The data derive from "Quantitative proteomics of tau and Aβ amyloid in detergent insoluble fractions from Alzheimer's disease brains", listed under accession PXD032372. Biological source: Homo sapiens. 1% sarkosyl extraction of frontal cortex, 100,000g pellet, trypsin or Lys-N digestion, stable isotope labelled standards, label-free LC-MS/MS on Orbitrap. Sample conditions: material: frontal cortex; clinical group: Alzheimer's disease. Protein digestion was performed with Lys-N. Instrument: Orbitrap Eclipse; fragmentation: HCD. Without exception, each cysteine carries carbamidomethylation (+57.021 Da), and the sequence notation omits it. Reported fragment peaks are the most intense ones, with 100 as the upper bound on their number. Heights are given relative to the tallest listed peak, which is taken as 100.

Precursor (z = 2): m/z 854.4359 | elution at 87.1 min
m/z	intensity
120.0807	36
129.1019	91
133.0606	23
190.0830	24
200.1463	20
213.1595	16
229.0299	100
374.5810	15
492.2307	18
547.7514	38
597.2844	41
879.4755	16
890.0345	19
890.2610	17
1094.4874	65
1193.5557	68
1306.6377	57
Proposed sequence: KTYSWDNAQVLLVGN
Probability: 65%
Runners-up: KTYSWDNAQVILVGN, 25%
These differ only by I and L, which have the same mass.
Neutral mass: 1706.857 Da
Peak annotations for the first candidate: 1193.5557 b10, 1094.4874 b9, 1306.6377 b11, 597.2844 b10++, 547.7514 b9++, 190.0830 y2, 133.0606 y1, 213.1595 int(VL)